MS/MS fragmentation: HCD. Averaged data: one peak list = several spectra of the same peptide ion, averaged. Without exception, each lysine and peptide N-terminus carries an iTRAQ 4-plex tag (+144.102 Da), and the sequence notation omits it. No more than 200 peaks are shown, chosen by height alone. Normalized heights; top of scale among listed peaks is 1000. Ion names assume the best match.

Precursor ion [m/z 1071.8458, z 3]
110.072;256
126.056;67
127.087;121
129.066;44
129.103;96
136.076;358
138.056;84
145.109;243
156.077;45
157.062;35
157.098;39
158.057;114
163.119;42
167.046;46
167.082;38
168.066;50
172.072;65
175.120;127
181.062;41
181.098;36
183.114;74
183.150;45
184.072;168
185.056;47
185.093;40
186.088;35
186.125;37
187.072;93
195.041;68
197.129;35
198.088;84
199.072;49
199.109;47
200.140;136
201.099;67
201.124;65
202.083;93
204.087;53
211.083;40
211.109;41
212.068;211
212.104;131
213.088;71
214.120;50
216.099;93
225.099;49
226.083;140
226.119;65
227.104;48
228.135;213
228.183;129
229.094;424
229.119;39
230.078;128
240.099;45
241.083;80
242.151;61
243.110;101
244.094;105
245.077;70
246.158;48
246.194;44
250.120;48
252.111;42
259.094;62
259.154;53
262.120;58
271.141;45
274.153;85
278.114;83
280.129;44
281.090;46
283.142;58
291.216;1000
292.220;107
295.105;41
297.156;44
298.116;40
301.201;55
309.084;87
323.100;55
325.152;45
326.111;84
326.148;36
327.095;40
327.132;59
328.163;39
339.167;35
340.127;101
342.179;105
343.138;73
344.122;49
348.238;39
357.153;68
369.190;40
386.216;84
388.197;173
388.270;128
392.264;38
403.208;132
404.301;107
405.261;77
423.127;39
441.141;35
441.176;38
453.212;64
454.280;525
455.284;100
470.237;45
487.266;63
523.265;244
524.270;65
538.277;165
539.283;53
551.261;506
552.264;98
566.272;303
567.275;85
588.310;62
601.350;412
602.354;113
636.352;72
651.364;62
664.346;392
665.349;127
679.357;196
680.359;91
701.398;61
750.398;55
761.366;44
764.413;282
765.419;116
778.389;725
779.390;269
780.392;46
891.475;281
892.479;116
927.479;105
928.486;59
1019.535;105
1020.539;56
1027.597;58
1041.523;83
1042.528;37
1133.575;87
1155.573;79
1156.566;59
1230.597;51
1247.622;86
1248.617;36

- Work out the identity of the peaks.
  291.22 y1+ +K
454.28 y2+ +Y
601.35 y3+ +F
764.41 y4+ +Y
927.48 y5+ +Y
1041.52 y6+ +N
1155.57 y7+ +N
274.15 b1+ +E
388.20 b2+ +N
551.26 b3+ +Y
664.35 b4+ +L
778.39 b5+ +N
891.48 b6+ +I
1019.54 b7+ +Q
1133.58 b8+ +N
1247.62 b9+ +N
761.37 b5-NH3+
1230.60 b9-NH3+
246.16 a1+
523.27 a3+
636.35 a4+
750.40 a5+
200.14 int. LN-CO
201.10 int. NN-CO
228.14 int. LN
229.09 int. NN
242.15 int. IQ
243.11 int. QN
250.12 int. NY-CO
278.11 int. NY
327.13 int. YY
342.18 int. NNI
343.14 int. NNN
357.15 int. QNN
441.18 int. NYY
470.24 int. NIQN
136.08 Imm-Y
145.11 whole tag
292.22 y1+ M+1
455.28 y2+ M+1
524.27 a3+ M+1
552.26 b3+ M+1
602.35 y3+ M+1
665.35 b4+ M+1
765.42 y4+ M+1
779.39 b5+ M+1
780.39 b5+ M+2
892.48 b6+ M+1
928.49 y5+ M+1
1020.54 b7+ M+1
1042.53 y6+ M+1
1156.57 y7+ M+1
1248.62 b9+ M+1

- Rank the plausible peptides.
  ENYLNIQNNIQNNNNNNNYYFYK (very high, 99%)

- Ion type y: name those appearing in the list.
  y1, y2, y3, y4, y5, y6 and y7.

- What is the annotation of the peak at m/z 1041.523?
  m/z 1041.523: y6+, the last 6 residues (NYYFYK), charge 1+.

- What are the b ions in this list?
  b1, b2, b3, b4, b5, b6, b7, b8 and b9.